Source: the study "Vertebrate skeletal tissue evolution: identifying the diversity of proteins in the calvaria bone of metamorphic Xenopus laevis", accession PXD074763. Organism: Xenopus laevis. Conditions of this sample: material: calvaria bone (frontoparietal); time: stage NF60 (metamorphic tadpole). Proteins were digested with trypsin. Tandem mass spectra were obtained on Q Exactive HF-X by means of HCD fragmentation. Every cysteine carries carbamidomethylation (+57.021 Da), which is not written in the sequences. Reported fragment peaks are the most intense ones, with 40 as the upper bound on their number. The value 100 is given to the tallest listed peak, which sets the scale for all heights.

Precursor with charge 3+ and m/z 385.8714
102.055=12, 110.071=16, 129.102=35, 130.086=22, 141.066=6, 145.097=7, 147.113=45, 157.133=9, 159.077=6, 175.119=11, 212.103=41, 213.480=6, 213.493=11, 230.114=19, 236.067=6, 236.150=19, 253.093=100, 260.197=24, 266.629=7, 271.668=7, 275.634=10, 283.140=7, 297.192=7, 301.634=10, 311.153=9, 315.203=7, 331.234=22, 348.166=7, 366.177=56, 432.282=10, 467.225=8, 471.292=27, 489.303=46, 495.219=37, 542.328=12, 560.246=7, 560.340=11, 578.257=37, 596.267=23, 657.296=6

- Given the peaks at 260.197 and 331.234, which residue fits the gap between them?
  The residue mass of alanine (A) is 71.037, which matches the gap of 71.037.

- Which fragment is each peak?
  y1: 147.113
y2: 260.197
y3: 331.234
y4: 432.282
y5: 489.303
y6: 560.340
b2: 253.093
b3: 366.177
b4: 495.219
b5: 596.267
y1-H2O: 129.102
y1-NH3: 130.086
y5-H2O: 471.292
y5-H2O 2+: 236.150
y6-H2O: 542.328
y6-H2O 2+: 271.668
b3-H2O: 348.166
b5-H2O: 578.257
a4: 467.225
internal GT-H2O: 141.066
internal GT: 159.077
internal TAG-H2O: 212.103
internal TAG: 230.114
imm(E): 102.055
imm(H): 110.071

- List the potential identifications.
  {"DHLETAGTAIK": 0.99}

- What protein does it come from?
  Apolipoprotein C-I (apoc1.L, A0A1L8FN76), residues 34 to 44 (shared; other genes: 1).

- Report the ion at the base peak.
  m/z 253.093 corresponds to b2, i.e. the first 2 residues (DH), charge 1+.